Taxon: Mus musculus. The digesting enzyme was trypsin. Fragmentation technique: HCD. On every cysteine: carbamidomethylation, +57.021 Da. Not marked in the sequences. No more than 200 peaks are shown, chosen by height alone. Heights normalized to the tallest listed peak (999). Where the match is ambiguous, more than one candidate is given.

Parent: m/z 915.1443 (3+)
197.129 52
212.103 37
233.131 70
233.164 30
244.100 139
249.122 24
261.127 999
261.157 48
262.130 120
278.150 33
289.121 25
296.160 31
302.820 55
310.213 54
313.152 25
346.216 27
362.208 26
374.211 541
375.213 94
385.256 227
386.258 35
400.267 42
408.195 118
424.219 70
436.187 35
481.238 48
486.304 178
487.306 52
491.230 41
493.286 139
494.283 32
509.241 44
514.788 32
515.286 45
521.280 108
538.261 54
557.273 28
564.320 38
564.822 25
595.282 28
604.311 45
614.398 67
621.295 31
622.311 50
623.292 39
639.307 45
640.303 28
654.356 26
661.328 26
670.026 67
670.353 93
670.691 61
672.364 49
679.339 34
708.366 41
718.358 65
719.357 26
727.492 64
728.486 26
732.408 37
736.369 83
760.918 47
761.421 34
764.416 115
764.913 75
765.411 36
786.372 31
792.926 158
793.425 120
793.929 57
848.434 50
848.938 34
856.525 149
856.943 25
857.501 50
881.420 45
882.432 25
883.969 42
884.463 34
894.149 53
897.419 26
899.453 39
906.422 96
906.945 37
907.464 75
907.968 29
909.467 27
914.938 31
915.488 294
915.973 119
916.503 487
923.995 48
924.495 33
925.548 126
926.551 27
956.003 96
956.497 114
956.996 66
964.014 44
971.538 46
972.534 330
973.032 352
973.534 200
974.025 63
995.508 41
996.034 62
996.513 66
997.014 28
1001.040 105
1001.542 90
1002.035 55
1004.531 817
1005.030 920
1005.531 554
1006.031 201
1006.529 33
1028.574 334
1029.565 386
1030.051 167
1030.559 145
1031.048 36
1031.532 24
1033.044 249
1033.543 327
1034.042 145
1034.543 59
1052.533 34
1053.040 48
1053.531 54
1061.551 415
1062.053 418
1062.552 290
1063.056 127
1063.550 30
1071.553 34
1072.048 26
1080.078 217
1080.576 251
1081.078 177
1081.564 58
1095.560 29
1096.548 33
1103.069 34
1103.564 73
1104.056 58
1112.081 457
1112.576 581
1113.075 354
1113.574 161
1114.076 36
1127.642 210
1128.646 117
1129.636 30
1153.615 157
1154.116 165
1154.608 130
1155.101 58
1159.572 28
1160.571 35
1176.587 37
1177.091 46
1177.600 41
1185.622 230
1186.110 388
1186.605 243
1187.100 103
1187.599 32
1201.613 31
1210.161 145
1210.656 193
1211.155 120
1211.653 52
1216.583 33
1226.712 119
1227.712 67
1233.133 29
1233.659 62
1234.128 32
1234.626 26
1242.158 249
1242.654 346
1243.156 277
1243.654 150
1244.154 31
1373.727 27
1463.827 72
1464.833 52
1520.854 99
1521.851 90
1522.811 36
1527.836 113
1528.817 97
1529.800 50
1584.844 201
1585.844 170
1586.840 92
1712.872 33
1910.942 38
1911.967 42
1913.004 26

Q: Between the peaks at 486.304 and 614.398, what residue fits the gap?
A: Gap of 128.094 observed, consistent with residue mass 128.095 for lysine (K).

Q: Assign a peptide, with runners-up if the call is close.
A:
  IM(ox)LFTGGPPTQGPGM(ox)VVGDELKTPIR, probability 0.99

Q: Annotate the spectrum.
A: [(197.129, "b2-CH4SO"), (212.103, "internal GGP"), (233.131, "a2"), (249.122, "internal FT"), (261.127, "b2"), (262.130, "b2 iso1"), (278.150, "internal PPT-H2O"), (296.160, "internal PPT"), (310.213, "b3-CH4SO"), (313.152, "internal TGGP"), (346.216, "a3"), (362.208, "internal LFT"), (374.211, "b3"), (375.213, "b3 iso1"), (385.256, "y3"), (386.258, "y3 iso1"), (408.195, "internal M(ox)LF"), (424.219, "internal PPTQ"), (481.238, "internal PPTQG"), (486.304, "y4"), (487.306, "y4 iso1"), (493.286, "a4"), (509.241, "internal M(ox)LFT"), (514.788, "y9++"), (521.280, "b4"), (538.261, "internal PTQGPG"), (557.273, "internal PGM(ox)VVG"), (564.320, "y10++"), (564.822, "y10++ iso1"), (604.311, "b5-H2O"), (614.398, "y5"), (718.358, "b7-H2O"), (719.357, "b7-H2O iso1"), (736.369, "b7"), (764.416, "y14++"), (764.913, "y14++ iso1"), (765.411, "y14++ iso2"), (792.926, "y15++"), (793.425, "y15++ iso1"), (793.929, "y15++ iso2"), (848.434, "y16-NH3++"), (848.938, "y16-NH3++ iso1"), (856.525, "y7"), (909.467, "precursor-NH3+++"), (956.003, "y18++"), (956.497, "y18++ iso1"), (956.996, "y18++ iso2"), (972.534, "y19-CH4SO++"), (973.032, "y19-CH4SO++ iso1"), (973.534, "y19-CH4SO++ iso2"), (1001.040, "y20-CH4SO++"), (1001.542, "y20-CH4SO++ iso1"), (1002.035, "y20-CH4SO++ iso2"), (1004.531, "y19++"), (1005.030, "y19++ iso1"), (1005.531, "y19++ iso2"), (1006.031, "y19++ iso3"), (1028.574, "y9"), (1031.532, "b10"), (1033.044, "y20++"), (1033.543, "y20++ iso1"), (1034.042, "y20++ iso2"), (1034.543, "y20++ iso3"), (1053.040, "y21-NH3++"), (1061.551, "y21++"), (1062.053, "y21++ iso1"), (1062.552, "y21++ iso2"), (1063.056, "y21++ iso3"), (1080.078, "y22-CH4SO++"), (1080.576, "y22-CH4SO++ iso1"), (1081.078, "y22-CH4SO++ iso2"), (1103.069, "y22-H2O++"), (1103.564, "y22-NH3++"), (1104.056, "y22-NH3++ iso1"), (1112.081, "y22++"), (1112.576, "y22++ iso1"), (1113.075, "y22++ iso2"), (1113.574, "y22++ iso3"), (1127.642, "y10"), (1128.646, "y10 iso1"), (1153.615, "y23-CH4SO++"), (1154.116, "y23-CH4SO++ iso1"), (1154.608, "y23-CH4SO++ iso2"), (1155.101, "y23-CH4SO++ iso3"), (1159.572, "b11"), (1160.571, "b11 iso1"), (1185.622, "y23++"), (1226.712, "y11"), (1227.712, "y11 iso1"), (1233.133, "y24-H2O++"), (1242.158, "y24++"), (1242.654, "y24++ iso1"), (1243.156, "y24++ iso2"), (1243.654, "y24++ iso3"), (1463.827, "y14-CH4SO"), (1464.833, "y14-CH4SO iso1"), (1520.854, "y15-CH4SO"), (1521.851, "y15-CH4SO iso1"), (1527.836, "y14"), (1584.844, "y15"), (1585.844, "y15 iso1"), (1586.840, "y15 iso2")]

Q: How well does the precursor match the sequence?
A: Theoretical m/z 915.1434; mass error +1.0 ppm.

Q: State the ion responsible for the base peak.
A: m/z 261.127 is assigned as b2, that is, the first 2 residues (IM), charge 1+.

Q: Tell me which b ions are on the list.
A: b2, b3, b4, b7, b10 and b11.

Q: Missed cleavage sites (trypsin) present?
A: Yes: after K22 (1 in all).